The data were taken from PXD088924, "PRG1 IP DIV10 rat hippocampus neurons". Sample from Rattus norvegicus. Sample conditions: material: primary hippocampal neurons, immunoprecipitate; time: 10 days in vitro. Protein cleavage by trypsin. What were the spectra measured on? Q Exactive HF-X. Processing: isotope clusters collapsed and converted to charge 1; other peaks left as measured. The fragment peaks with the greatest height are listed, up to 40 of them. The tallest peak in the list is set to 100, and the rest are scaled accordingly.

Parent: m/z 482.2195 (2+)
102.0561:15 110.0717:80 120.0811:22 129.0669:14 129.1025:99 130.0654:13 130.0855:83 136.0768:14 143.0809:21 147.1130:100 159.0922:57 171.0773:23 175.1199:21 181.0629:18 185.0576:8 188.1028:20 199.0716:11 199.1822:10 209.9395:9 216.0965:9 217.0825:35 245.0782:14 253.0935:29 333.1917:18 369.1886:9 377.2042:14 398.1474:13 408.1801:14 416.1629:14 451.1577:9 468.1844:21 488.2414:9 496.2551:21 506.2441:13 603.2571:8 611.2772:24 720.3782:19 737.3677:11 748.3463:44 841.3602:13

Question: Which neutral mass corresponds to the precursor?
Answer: Take the m/z, subtract 1.00728, multiply what remains by 2, and you get 962.424 Da.

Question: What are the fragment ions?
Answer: 147.1130 y1 | 333.1917 y2 | 496.2551 y3 | 611.2772 y4 | 748.3463 y5 | 216.0965 b2 | 468.1844 b4 | 129.1025 y1-H2O | 130.0855 y1-NH3 | 199.0716 b2-NH3 | 451.1577 b4-NH3 | 188.1028 a2 | 253.0935 internal HD | 110.0717 immonium H | 136.0768 immonium Y | 159.0922 immonium W

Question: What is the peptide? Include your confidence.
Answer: NTHDYWK (confident, 99%)

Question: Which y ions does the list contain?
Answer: y1, y2, y3, y4 and y5.

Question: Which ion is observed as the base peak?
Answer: What appears at m/z 147.1130 is y1, namely the last residue (K), charge 1+.